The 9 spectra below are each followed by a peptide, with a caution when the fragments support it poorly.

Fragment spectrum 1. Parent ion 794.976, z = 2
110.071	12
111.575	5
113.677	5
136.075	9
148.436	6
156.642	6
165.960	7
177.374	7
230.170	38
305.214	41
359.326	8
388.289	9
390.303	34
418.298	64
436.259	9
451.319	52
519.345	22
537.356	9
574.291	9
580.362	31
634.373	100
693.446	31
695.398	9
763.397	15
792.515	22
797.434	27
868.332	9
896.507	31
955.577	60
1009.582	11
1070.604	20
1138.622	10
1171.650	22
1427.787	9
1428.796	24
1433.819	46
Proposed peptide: (+304.21)-ITN(+0.98)YVIEK(+304.21)
Reliability: 0.50
Other candidates: (+304.21)-ITN(+0.98)YVLEK(+304.21) (confidence 0.50)
The sequence fits with Ile and with Leu.
Peaks accounted for, taking the likeliest candidate:
| m/z | ion |
|---|---|
| 136.075 | immonium Y |
| 305.214 | cleaved tag |
| 390.303 | a(1) |
| 418.298 | b(1) |
| 451.319 | y(1) |
| 519.345 | b(2) |
| 580.362 | y(2) |
| 634.373 | b(3) |
| 693.446 | y(3) |
| 792.515 | y(4) |
| 797.434 | b(4) |
| 896.507 | b(5) |
| 955.577 | y(5) |
| 1009.582 | b(6) |
| 1070.604 | y(6) |
| 1138.622 | b(7) |
| 1171.650 | y(7) |

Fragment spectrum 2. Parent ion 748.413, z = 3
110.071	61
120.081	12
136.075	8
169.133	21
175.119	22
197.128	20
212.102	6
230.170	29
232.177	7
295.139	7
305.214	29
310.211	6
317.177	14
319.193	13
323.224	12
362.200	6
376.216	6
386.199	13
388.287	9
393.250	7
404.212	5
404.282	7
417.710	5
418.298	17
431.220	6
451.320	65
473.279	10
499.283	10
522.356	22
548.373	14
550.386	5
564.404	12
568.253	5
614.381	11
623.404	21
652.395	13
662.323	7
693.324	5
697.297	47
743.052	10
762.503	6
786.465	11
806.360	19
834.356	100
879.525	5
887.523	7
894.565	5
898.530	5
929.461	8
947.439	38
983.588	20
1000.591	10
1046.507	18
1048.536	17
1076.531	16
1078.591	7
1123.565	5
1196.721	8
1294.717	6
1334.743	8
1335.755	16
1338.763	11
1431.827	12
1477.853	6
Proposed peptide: [+304.2071]-C[+45.9877]NEHLVPVLTYTAK[+304.2071] with an M+1 precursor
Reliability: 0.90
Peaks accounted for:
| m/z | ion |
|---|---|
| 110.071 | immonium H |
| 136.075 | immonium Y |
| 169.133 | int. VP-CO |
| 197.128 | int. VP |
| 305.214 | cleaved tag |
| 310.211 | int. LVP |
| 451.320 | y(1) |
| 522.356 | y(2) |
| 568.253 | b(2) |
| 623.404 | y(3) |
| 697.297 | b(3) |
| 786.465 | y(4) |
| 806.360 | a(4) |
| 834.356 | b(4) |
| 887.523 | y(5) |
| 947.439 | b(5) |
| 1000.591 | y(6) |
| 1046.507 | b(6) |
| 1196.721 | y(8) |

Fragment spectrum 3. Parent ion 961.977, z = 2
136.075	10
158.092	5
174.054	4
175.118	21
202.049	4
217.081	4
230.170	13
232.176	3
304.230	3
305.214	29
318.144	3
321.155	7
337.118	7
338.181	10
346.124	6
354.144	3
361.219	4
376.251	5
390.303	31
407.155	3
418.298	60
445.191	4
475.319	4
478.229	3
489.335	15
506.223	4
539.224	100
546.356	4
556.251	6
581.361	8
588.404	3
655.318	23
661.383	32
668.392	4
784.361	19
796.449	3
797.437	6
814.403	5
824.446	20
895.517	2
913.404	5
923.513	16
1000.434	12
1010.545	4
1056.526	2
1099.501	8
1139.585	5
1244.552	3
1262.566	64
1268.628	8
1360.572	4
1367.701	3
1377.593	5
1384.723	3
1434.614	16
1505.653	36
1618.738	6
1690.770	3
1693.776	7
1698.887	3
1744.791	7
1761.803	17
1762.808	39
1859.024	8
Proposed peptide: (+304.21)-IAGDYVSEEVW(+31.99)YR
Reliability: 0.90
Peaks accounted for:
| m/z | ion |
|---|---|
| 136.075 | immonium Y |
| 158.092 | y(1)-NH3 |
| 175.118 | y(1) |
| 217.081 | int. SE |
| 305.214 | cleaved tag |
| 318.144 | int. VW(+31.99) |
| 321.155 | y(2)-NH3 |
| 338.181 | y(2) |
| 346.124 | int. SEE |
| 390.303 | a(1) |
| 407.155 | int. AGDY |
| 418.298 | b(1) |
| 445.191 | int. VSEE |
| 489.335 | b(2) |
| 539.224 | y(3)-NH3 |
| 546.356 | b(3) |
| 556.251 | y(3) |
| 655.318 | y(4) |
| 661.383 | b(4) |
| 784.361 | y(5) |
| 796.449 | a(5) |
| 824.446 | b(5) |
| 895.517 | a(6) |
| 913.404 | y(6) |
| 923.513 | b(6) |
| 1000.434 | y(7) |
| 1010.545 | b(7) |
| 1099.501 | y(8) |
| 1139.585 | b(8) |
| 1244.552 | y(9)-H2O |
| 1262.566 | y(9) |
| 1268.628 | b(9) |
| 1360.572 | y(10)-NH3 |
| 1367.701 | b(10) |
| 1377.593 | y(10) |
| 1434.614 | y(11) |
| 1505.653 | y(12) |

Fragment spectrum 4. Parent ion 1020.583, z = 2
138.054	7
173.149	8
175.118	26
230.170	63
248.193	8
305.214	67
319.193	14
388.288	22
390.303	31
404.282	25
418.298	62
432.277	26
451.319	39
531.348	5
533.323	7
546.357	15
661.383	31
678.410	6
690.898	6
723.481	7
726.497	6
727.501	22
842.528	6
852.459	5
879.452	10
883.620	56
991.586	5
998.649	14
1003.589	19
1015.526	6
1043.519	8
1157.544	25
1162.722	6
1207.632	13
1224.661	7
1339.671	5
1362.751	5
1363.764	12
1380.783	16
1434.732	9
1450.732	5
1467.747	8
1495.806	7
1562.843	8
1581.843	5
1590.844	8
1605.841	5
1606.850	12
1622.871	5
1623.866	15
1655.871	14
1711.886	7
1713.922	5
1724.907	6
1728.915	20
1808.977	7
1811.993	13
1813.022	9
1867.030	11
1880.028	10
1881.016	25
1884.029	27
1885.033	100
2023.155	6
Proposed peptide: (+304.21)-IQDW(+31.99)YDK(+304.21)K(+304.21)
Reliability: 0.90
Peaks accounted for:
| m/z | ion |
|---|---|
| 305.214 | cleaved tag |
| 390.303 | a(1) |
| 418.298 | b(1) |
| 451.319 | y(1) |
| 546.357 | b(2) |
| 661.383 | b(3) |
| 879.452 | b(4) |
| 883.620 | y(2) |
| 998.649 | y(3) |
| 1157.544 | b(6) |
| 1362.751 | y(5)-NH3 |
| 1605.841 | y(7)-NH3 |
| 1622.871 | y(7) |

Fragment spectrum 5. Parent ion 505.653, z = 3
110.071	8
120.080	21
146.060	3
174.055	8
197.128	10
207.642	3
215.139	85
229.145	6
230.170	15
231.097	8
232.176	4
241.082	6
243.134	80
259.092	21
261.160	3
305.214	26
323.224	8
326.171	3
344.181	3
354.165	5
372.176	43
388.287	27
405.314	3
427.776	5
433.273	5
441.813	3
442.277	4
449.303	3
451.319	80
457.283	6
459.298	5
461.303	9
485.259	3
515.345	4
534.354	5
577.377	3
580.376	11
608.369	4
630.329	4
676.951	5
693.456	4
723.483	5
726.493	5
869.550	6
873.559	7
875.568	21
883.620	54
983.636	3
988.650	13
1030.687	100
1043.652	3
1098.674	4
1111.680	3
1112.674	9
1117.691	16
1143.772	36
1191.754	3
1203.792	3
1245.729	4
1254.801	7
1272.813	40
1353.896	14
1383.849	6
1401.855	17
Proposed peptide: IEEIFK(+304.21)K(+304.21)
Reliability: 0.99
Peaks accounted for:
| m/z | ion |
|---|---|
| 120.080 | immonium F |
| 215.139 | a(2) |
| 231.097 | int. EE-CO |
| 241.082 | int. EE-H2O |
| 243.134 | b(2) |
| 259.092 | int. EE |
| 261.160 | int. IF |
| 305.214 | cleaved tag |
| 344.181 | a(3) |
| 354.165 | b(3)-H2O |
| 372.176 | b(3) |
| 451.319 | y(1) |
| 485.259 | b(4) |
| 580.376 | int. FK(+304.21) |
| 693.456 | int. IFK(+304.21) |
| 883.620 | y(2) |
| 1030.687 | y(3) |
| 1143.772 | y(4) |
| 1254.801 | y(5)-H2O |
| 1272.813 | y(5) |
| 1383.849 | y(6)-H2O |
| 1401.855 | y(6) |

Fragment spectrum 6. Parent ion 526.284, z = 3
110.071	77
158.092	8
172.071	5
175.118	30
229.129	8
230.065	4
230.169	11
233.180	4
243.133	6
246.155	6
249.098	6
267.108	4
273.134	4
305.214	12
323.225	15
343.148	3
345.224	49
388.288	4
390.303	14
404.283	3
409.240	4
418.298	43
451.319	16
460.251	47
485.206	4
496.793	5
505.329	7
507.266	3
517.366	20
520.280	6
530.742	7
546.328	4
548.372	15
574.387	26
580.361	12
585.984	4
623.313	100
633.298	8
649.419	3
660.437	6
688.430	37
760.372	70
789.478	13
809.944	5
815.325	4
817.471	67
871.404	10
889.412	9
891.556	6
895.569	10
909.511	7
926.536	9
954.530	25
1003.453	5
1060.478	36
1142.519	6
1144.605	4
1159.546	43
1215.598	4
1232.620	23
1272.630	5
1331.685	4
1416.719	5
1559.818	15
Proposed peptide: (+304.21)-IVGNEHYDVAR
Reliability: 0.99
Peaks accounted for:
| m/z | ion |
|---|---|
| 110.071 | immonium H |
| 158.092 | y(1)-NH3 |
| 172.071 | int. GN |
| 175.118 | y(1) |
| 229.129 | y(2)-NH3 |
| 246.155 | y(2) |
| 249.098 | int. EH-H2O |
| 267.108 | int. EH |
| 305.214 | cleaved tag |
| 345.224 | y(3) |
| 390.303 | a(1) |
| 418.298 | b(1) |
| 460.251 | y(4) |
| 517.366 | b(2) |
| 520.280 | precursor-H2O+++ |
| 530.742 | y(9)++ |
| 574.387 | b(3) |
| 623.313 | y(5) |
| 660.437 | a(4) |
| 688.430 | b(4) |
| 760.372 | y(6) |
| 789.478 | a(5) |
| 817.471 | b(5) |
| 871.404 | y(7)-H2O |
| 889.412 | y(7) |
| 926.536 | a(6) |
| 954.530 | b(6) |
| 1003.453 | y(8) |
| 1060.478 | y(9) |
| 1142.519 | y(10)-NH3 |
| 1159.546 | y(10) |
| 1215.598 | b(8)-NH3 |
| 1232.620 | b(8) |
| 1331.685 | b(9) |

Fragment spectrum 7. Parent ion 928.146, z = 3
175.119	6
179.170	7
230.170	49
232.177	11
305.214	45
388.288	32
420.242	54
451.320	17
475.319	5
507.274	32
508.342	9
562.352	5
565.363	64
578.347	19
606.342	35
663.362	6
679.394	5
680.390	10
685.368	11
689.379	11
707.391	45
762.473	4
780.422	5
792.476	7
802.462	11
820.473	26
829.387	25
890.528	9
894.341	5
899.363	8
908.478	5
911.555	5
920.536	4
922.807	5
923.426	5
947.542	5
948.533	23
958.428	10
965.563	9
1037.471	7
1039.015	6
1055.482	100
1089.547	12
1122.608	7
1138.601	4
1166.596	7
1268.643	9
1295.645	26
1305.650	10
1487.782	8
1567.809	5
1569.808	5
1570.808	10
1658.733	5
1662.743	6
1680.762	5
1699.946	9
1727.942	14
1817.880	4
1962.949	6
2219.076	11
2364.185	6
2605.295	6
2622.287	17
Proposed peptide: [+304.2071]-DSVTLQW[+31.9898]EK[+304.2071]PEC[+45.9877]DGGK[+304.2071]
Reliability: 0.40
Other candidates: anything else (confidence 0.60)
Peaks accounted for:
| m/z | ion |
|---|---|
| 305.214 | cleaved tag |
| 420.242 | b(1) |
| 451.320 | y(1) |
| 507.274 | b(2) |
| 508.342 | y(2) |
| 562.352 | int. EK[+304.2071] |
| 565.363 | y(3) |
| 578.347 | a(3) |
| 606.342 | b(3) |
| 663.362 | y(4)-NH3 |
| 679.394 | a(4) |
| 680.390 | y(4) |
| 689.379 | b(4)-H2O |
| 707.391 | b(4) |
| 780.422 | int. W[+31.9898]EK[+304.2071] |
| 792.476 | a(5) |
| 802.462 | b(5)-H2O |
| 820.473 | b(5) |
| 829.387 | y(5) |
| 908.478 | int. QW[+31.9898]EK[+304.2071] |
| 920.536 | a(6) |
| 948.533 | b(6) |
| 958.428 | y(6) |
| 1037.471 | y(7)-H2O |
| 1055.482 | y(7) |
| 1138.601 | a(7) |
| 1166.596 | b(7) |
| 1295.645 | b(8) |
| 1487.782 | y(8) |
| 1699.946 | a(9) |
| 1727.942 | b(9) |
| 1817.880 | y(10)-NH3 |
| 1962.949 | y(11) |

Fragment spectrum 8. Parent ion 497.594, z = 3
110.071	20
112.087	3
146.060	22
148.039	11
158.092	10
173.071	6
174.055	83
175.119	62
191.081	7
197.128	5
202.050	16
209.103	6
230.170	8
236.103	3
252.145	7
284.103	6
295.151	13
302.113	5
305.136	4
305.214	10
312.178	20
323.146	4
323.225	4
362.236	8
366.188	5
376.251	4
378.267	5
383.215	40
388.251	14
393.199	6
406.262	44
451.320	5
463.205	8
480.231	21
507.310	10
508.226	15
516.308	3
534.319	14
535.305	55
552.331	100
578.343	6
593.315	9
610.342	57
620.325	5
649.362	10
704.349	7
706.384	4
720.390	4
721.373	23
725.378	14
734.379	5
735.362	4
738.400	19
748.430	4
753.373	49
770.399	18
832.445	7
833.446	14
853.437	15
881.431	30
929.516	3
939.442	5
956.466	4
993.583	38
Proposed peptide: (+304.21)-TEW(+31.99)QLNAHR
Reliability: 0.90
Peaks accounted for:
| m/z | ion |
|---|---|
| 110.071 | immonium H |
| 112.087 | immonium R-NH3 |
| 158.092 | y(1)-NH3 |
| 175.119 | y(1) |
| 209.103 | int. AH |
| 295.151 | y(2)-NH3 |
| 305.214 | cleaved tag |
| 312.178 | y(2) |
| 323.146 | int. NAH |
| 366.188 | y(3)-NH3 |
| 378.267 | a(1) |
| 383.215 | y(3) |
| 406.262 | b(1) |
| 480.231 | y(4)-NH3 |
| 507.310 | a(2) |
| 535.305 | b(2) |
| 593.315 | y(5)-NH3 |
| 610.342 | y(5) |
| 721.373 | y(6)-NH3 |
| 725.378 | a(3) |
| 735.362 | b(3)-H2O |
| 738.400 | y(6) |
| 753.373 | b(3) |
| 853.437 | a(4) |
| 881.431 | b(4) |
| 939.442 | y(7)-NH3 |
| 956.466 | y(7) |

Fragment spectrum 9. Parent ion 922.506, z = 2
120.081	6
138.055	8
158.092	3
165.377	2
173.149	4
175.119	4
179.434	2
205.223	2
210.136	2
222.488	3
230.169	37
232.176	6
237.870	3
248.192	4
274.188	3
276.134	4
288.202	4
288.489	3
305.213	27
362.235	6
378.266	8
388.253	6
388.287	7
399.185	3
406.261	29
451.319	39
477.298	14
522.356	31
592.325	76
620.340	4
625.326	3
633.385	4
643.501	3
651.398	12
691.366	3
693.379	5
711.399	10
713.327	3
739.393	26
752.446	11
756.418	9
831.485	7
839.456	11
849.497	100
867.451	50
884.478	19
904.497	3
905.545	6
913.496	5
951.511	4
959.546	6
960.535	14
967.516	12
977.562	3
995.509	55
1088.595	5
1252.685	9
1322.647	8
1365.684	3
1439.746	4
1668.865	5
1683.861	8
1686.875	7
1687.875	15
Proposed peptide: (+304.21)-TADFQQPTEAK(+304.21)
Reliability: 0.99
Peaks accounted for:
| m/z | ion |
|---|---|
| 120.081 | immonium F |
| 276.134 | int. FQ |
| 305.213 | cleaved tag |
| 378.266 | a(1) |
| 399.185 | int. PTEA |
| 406.261 | b(1) |
| 451.319 | y(1) |
| 477.298 | b(2) |
| 522.356 | y(2) |
| 592.325 | b(3) |
| 633.385 | y(3)-H2O |
| 651.398 | y(3) |
| 711.399 | a(4) |
| 739.393 | b(4) |
| 752.446 | y(4) |
| 831.485 | y(5)-H2O |
| 839.456 | a(5) |
| 849.497 | y(5) |
| 867.451 | b(5) |
| 913.496 | precursor-H2O++ |
| 959.546 | y(6)-H2O |
| 960.535 | y(6)-NH3 |
| 967.516 | a(6) |
| 977.562 | y(6) |
| 995.509 | b(6) |
| 1088.595 | y(7)-NH3 |
| 1252.685 | y(8) |
| 1322.647 | b(9) |

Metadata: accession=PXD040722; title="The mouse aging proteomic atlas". Organism: Mus musculus. The proteins were cleaved with trypsin. MS used: Orbitrap Fusion Lumos.